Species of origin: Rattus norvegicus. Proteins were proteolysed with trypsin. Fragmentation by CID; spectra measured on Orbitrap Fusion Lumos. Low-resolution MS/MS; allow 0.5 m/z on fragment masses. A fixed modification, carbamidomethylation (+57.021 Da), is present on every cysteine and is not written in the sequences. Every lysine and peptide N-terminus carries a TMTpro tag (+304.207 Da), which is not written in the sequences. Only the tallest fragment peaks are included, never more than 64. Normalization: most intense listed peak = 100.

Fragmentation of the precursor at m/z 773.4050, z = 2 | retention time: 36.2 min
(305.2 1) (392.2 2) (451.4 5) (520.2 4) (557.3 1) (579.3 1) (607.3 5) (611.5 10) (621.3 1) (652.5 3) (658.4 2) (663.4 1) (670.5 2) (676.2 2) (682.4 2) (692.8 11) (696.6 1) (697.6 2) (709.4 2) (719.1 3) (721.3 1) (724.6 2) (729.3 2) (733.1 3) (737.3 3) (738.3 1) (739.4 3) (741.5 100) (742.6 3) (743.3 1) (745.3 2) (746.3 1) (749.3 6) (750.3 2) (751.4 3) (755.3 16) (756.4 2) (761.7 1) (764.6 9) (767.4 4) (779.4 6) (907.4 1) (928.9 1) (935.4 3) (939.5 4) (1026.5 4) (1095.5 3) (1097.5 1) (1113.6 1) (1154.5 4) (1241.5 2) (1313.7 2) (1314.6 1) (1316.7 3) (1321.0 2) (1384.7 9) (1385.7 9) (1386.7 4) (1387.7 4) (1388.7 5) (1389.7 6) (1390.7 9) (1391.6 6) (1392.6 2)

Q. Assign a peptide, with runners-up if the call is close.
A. SGASCPACK 99%

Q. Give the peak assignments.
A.
mz,ion
392.2,b1
451.4,y1
520.2,b3
607.3,b4
611.5,y2
682.4,y3
739.4,a5
749.3,b5-18
750.3,b5-18 isotope
764.6,precursor-18^2+
767.4,b5
779.4,y4
935.4,b7
939.5,y5
1026.5,y6
1095.5,b8
1154.5,y8